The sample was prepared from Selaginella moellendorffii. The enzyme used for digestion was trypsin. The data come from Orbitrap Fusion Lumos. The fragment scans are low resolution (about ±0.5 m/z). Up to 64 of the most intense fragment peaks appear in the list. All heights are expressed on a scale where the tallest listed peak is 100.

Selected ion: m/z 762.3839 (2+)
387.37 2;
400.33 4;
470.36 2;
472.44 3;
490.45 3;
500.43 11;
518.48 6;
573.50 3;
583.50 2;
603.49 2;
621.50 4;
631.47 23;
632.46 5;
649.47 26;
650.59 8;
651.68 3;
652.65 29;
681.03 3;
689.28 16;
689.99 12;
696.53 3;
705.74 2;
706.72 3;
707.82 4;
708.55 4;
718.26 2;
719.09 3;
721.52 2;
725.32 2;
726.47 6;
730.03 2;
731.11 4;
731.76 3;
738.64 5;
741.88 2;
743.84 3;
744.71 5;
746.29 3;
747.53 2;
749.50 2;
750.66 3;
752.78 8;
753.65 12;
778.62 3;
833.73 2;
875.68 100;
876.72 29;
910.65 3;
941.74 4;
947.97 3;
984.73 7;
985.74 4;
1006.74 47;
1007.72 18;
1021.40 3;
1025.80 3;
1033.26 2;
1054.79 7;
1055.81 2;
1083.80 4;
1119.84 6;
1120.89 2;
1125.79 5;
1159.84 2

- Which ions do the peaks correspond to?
  387.37 is b_4-18; 490.45 is a_5; 500.43 is b_5-18; 518.48 is b_5; 621.50 is a_6; 631.47 is b_6-18; 649.47 is b_6; 650.59 is b_6+i; 652.65 is y_13(2+); 721.52 is y_7; 753.65 is p-18(2+); 778.62 is y_8; 875.68 is y_9; 876.72 is y_9+i; 1006.74 is y_10; 1007.72 is y_10+i; 1119.84 is y_11; 1120.89 is y_11+i; 1159.84 is b_12

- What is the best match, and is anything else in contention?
  YGPSLMPGGAVEAFK - 0.99

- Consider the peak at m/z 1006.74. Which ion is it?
  Assignment for m/z 1006.74: y_10, i.e. the last 10 residues (MPGGAVEAFK), charge 1+.

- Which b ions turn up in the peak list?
  b5, b6 and b12.